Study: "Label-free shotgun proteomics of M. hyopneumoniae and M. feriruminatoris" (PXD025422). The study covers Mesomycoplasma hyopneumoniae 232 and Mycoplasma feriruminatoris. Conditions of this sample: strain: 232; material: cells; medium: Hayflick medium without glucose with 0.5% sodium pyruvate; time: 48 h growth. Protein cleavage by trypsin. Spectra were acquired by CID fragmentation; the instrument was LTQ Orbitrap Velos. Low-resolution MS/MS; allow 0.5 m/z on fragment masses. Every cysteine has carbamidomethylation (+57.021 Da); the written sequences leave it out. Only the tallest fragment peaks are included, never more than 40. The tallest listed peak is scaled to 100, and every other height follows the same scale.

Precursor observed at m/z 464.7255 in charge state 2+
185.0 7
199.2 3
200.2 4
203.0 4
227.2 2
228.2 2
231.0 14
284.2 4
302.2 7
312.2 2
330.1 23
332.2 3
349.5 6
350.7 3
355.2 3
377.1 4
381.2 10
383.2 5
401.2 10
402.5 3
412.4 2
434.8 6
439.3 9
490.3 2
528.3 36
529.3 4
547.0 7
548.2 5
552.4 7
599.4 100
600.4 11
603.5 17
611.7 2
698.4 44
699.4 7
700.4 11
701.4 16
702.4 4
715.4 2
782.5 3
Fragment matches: 200.2 is y_2-H2O, 203.0 is a_2, 231.0 is b_2, 302.2 is a_3, 312.2 is b_3-H2O, 330.1 is b_3, 381.2 is y_3, 383.2 is b_4-H2O, 401.2 is b_4, 528.3 is y_4, 529.3 is y_4 13C, 599.4 is y_5, 600.4 is y_5 13C, 698.4 is y_6, 699.4 is y_6 13C, 782.5 is b_7
Top candidate: DDVAFYAK, confident, 99%
Elemental formula: C43H61N9O14; Matched intensity: 69%; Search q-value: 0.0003; From protein: YhcH/YjgK/YiaL family protein (mhp136, Q601R5); Position in protein: 144-151; Taxon: Mesomycoplasma hyopneumoniae; Neutral mass: 927.436 Da; Stretches of unproven order: Y6-A7